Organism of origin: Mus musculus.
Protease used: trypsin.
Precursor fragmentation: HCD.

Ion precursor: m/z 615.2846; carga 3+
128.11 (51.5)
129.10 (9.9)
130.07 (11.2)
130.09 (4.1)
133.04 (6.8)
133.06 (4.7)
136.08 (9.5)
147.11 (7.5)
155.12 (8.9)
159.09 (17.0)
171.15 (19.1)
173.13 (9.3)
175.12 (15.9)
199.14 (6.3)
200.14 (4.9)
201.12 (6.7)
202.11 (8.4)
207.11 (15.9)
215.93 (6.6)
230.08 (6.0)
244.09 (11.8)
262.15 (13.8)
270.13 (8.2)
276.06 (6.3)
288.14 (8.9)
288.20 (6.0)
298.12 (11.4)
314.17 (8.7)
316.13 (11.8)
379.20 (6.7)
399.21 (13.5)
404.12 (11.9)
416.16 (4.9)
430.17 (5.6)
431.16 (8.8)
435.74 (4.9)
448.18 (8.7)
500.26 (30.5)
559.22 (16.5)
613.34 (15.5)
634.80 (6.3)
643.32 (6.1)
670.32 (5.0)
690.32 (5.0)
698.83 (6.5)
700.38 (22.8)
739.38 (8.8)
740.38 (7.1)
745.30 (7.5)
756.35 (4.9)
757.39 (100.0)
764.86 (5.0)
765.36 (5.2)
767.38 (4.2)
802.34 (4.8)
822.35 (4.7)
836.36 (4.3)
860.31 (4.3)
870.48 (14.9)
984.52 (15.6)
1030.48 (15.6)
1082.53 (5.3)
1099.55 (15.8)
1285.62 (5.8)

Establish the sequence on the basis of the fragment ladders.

The precursor sits at m/z 615.2846 with charge 3+, so the neutral mass is 1842.832 Da.

y series, reading in from the C-terminus, initial value water plus a proton (19.018):
y1 175.12: +156.10 = R
y2 262.15: +87.03 = S
y3 399.21: +137.06 = H
y4 500.26: +101.05 = T
y5 613.34: +113.08 = L/I
y6 700.38: +87.04 = S
y7 757.39: +57.01 = G
y8 870.48: +113.09 = L/I
y9 984.52: +114.04 = N
y10 1099.55: +115.03 = D
y11 1285.62: +186.07 = W
From the end of the y ladder to the whole peptide (MH+): 558.22 = an open gap

Starting from a proton (1.007), the b series reads from the N-terminus:
b2 316.13: +315.12 = a gap that fits E + W (order open)
b3 431.16: +115.03 = D
b4 559.22: +128.06 = Q
b5 745.30: +186.08 = W

Partial sequence: <315.12>DQWDNLGSLTHSR. L = Leu or Ile.

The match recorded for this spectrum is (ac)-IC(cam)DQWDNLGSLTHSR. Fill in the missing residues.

Gap 315.12 -> (ac)-IC(cam) (315.125)
Peptide mass: 1842.832 Da (calculated).

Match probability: 0.90
Interpreted peaks: y1 = 175.12, y2 = 262.15, y3 = 399.21, y4 = 500.26, y5 = 613.34, y6 = 700.38, y7 = 757.39, y7^2 = 379.20, y8 = 870.48, y8^2 = 435.74, y9 = 984.52, y10 = 1099.55, y11 = 1285.62, y11^2 = 643.32, y13^2 = 764.86, b2 = 316.13, b3 = 431.16, b4 = 559.22, b5 = 745.30, y7-18 = 739.38, y11-17^2 = 634.80, y12-17^2 = 698.83, y13-17^2 = 756.35, y14-17^2 = 836.36, b2-18 = 298.12, a1 = 128.11, a2 = 288.14, int SL-28 = 173.13, int SL = 201.12, int DN = 230.08, int DQ = 244.09, int C(cam)D = 276.06, int C(cam)DQ = 404.12, int WDN = 416.16, int DQW = 430.17, Imm-C(cam) = 133.04, Imm-W = 159.09, y13^2 isotope = 765.36